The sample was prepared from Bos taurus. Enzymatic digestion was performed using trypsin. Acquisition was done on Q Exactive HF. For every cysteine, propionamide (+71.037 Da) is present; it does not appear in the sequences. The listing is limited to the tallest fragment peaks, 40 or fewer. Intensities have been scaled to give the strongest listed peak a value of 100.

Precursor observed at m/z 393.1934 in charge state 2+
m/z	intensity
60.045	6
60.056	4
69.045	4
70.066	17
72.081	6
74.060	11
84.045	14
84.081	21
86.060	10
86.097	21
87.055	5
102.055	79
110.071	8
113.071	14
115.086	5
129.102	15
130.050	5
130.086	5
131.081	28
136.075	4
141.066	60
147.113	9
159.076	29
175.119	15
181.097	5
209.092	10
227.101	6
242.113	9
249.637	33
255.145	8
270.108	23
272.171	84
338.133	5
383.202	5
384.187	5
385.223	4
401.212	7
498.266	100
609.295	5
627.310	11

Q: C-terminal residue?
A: It is arginine (R).

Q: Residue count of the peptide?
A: Residue count: 7.

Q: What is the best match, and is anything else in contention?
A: GTEPEPR [almost certain]

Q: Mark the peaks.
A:
mz,ion
70.066,imm. P
74.060,imm. T
84.045,imm. E-H2O
102.055,imm. E
131.081,a2
141.066,b2-H2O
159.076,b2
175.119,y1
209.092,int EP-H2O
227.101,int EP
249.637,y4^2
255.145,y2-NH3
270.108,b3-H2O
272.171,y2
383.202,y3-H2O
384.187,precursor-H2O^2
401.212,y3
498.266,y4
609.295,y5-H2O
627.310,y5

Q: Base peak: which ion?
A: m/z 498.266 is identified as y4, representing the last 4 residues (PEPR), charge 1+.

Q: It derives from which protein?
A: Sulfurtransferase (MPST, A0A3Q1M9D2), residues 473 to 479.

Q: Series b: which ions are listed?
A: b2.

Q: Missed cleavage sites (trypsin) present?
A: No missed cleavages.